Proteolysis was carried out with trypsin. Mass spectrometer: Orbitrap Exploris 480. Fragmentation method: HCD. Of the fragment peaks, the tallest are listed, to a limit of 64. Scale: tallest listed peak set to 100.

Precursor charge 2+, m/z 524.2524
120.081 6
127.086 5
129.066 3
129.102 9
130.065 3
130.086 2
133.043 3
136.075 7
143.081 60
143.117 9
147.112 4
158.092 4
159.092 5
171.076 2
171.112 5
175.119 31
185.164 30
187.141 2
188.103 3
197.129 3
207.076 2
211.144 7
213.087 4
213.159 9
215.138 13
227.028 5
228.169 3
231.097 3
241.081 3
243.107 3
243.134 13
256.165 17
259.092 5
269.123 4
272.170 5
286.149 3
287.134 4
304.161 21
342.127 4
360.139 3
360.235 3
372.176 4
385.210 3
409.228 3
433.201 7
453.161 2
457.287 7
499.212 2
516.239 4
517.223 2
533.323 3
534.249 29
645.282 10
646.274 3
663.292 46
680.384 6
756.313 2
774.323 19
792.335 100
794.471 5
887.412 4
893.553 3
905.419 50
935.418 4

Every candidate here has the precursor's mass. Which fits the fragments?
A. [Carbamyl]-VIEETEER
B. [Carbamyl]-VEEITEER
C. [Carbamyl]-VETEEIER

(A)
Per candidate, the matched b and y ions number 10 for A, 6 for B and 4 for C.

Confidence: high
Fragment annotation:
143.08	b1
158.09	y1-NH3
175.12	y1
213.09	internal ET-H2O
215.14	internal IE-CO
228.17	a2
231.10	internal ET
241.08	internal EE-H2O
243.13	internal IE
256.17	b2
259.09	internal EE
286.15	y2-H2O
287.13	y2-NH3
304.16	y2
342.13	internal EET-H2O
360.14	internal EET
372.18	internal IEE
385.21	b3
433.20	y3
516.24	y4-H2O
517.22	y4-NH3
534.25	y4
645.28	y5-H2O
663.29	y5
774.32	y6-H2O
792.34	y6
887.41	y7-H2O
905.42	y7